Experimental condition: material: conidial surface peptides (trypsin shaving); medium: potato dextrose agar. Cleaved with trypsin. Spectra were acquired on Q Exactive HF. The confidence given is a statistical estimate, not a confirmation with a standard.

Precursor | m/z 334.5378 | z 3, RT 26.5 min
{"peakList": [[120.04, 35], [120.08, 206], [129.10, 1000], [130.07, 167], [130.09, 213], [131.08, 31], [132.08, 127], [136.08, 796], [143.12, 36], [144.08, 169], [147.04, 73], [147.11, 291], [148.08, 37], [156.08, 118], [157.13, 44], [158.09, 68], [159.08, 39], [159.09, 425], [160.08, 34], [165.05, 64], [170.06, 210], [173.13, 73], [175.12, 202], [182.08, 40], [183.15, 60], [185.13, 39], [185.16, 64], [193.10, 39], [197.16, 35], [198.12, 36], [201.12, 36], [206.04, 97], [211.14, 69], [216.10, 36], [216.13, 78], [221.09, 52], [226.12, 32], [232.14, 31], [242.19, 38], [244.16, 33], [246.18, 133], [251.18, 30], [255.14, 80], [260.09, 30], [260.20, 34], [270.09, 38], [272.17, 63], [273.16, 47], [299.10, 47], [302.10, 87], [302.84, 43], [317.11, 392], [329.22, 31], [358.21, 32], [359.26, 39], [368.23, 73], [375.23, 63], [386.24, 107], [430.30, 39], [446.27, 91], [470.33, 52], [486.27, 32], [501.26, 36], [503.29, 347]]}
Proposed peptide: IKSGDAAIVK (prob. 90%)
Modifications: none
Elemental formula: C44H80N12O14
Precursor mass error: -0.1 ppm
Matched intensity: 28%
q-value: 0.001
Specificity: one end was not made by the enzyme
Order not fixed by the main ion series: I1-K2
Explained peaks: 129.10 y1-H2O, 130.09 y1-NH3, 147.11 y1, 242.19 b2, 246.18 y2, 251.18 y5^2, 329.22 b3, 359.26 y3, 368.23 b4-H2O, 386.24 b4, 430.30 y4, 501.26 b5